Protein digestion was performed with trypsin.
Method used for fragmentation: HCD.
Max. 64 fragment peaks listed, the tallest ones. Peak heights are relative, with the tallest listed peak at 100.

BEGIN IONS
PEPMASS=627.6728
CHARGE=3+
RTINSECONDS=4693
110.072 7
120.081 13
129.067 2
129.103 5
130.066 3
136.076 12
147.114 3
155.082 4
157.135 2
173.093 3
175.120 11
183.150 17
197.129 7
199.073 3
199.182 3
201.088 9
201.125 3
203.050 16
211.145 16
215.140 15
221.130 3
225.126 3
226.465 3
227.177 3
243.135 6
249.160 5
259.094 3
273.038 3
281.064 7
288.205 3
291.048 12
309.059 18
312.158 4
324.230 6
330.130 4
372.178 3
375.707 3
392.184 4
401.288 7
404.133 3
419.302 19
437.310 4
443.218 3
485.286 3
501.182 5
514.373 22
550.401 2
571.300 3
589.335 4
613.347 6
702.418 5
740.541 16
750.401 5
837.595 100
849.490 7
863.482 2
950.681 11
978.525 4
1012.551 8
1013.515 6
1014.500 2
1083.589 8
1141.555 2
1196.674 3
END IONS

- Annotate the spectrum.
  147.114 -> y1, 589.335 -> y5, 702.418 -> y6, 849.490 -> y7, 1012.551 -> y8, 1083.589 -> y9, 1196.674 -> y10, 243.135 -> b2, 443.218 -> b4, 129.103 -> y1-H2O, 225.126 -> b2-H2O, 215.140 -> a2, 120.081 -> Imm-F, 136.076 -> Imm-Y

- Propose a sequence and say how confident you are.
  1) ELAEELLAYFIEQGKK, 99%

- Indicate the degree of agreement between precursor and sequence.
  By calculation the m/z is 627.6717, which means an error of +1.8 ppm.

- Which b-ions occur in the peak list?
  b2 and b4.

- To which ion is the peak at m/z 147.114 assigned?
  Ion: y1. m/z: 147.114. Corresponds to the last residue (K), charge 1+.

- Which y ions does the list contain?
  y1, y5, y6, y7, y8, y9 and y10.